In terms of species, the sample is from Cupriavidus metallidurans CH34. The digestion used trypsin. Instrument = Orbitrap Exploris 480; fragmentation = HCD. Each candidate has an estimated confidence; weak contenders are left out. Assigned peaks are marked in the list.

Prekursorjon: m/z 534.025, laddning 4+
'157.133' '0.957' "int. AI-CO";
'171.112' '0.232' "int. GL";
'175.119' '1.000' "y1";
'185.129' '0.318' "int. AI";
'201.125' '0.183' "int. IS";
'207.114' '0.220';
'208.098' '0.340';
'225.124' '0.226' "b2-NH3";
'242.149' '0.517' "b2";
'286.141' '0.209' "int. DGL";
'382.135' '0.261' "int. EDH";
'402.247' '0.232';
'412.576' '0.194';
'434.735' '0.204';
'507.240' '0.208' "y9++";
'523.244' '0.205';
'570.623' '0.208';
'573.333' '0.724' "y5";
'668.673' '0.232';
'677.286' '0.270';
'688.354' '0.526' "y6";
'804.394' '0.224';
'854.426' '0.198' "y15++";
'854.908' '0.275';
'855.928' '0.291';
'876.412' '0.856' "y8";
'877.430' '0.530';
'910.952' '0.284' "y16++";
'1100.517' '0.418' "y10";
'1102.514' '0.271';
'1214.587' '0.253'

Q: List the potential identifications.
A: LQAIEDHLISHGMDGLLDR - 0.99